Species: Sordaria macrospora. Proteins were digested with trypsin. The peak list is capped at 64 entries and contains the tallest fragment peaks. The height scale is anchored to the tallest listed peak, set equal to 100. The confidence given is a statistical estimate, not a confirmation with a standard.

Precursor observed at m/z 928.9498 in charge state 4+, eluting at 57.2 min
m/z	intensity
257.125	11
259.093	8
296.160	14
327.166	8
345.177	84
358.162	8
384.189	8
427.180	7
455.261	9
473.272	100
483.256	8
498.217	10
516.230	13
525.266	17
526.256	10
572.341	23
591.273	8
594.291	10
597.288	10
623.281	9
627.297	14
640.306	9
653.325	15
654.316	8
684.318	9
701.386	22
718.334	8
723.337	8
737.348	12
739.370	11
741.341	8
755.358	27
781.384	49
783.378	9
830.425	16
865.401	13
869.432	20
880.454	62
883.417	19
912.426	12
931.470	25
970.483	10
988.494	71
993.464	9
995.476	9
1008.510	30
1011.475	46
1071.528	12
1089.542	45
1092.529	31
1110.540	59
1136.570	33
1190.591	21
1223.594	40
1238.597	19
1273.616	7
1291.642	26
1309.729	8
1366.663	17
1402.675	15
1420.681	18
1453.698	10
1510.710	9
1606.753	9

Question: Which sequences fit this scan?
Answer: {"ETPPTTQQQVQQSGPAAVEESVETTTGTEEVKPTGA": 0.99}

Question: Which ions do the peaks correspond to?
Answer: 257.125 (QQ internal) | 259.093 (EE internal) | 296.160 (TPP internal) | 327.166 (y4-H2O) | 345.177 (y4) | 358.162 (VEE internal) | 455.261 (y5-H2O) | 473.272 (y5) | 525.266 (PPTTQ internal) | 526.256 (b5) | 572.341 (y6) | 597.288 (PAAVEE internal) | 627.297 (b6) | 653.325 (PPTTQQ internal) | 701.386 (y7) | 737.348 (b7-H2O) | 755.358 (b7) | 830.425 (y8) | 865.401 (b8-H2O) | 883.417 (b8) | 931.470 (y9) | 970.483 (y10-H2O) | 988.494 (y10) | 993.464 (b9-H2O) | 1011.475 (b9) | 1071.528 (y11-H2O) | 1089.542 (y11) | 1092.529 (b10-H2O) | 1110.540 (b10) | 1190.591 (y12) | 1238.597 (b11) | 1273.616 (y13-H2O) | 1291.642 (y13) | 1366.663 (b12) | 1402.675 (y14-H2O) | 1420.681 (y14) | 1453.698 (b13) | 1510.710 (b14)

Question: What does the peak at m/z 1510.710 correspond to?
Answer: Assignment for m/z 1510.710: b14, i.e. the first 14 residues (ETPPTTQQQVQQSG), charge 1+.

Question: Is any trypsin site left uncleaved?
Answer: No site was missed.

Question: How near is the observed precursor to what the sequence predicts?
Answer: The mass error is +2.7 ppm, as the calculated m/z is 928.9473.

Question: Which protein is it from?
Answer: NAD-dependent protein deacetylase (SMACR_01219, A0A8S8ZNY2), residues 342 to 377.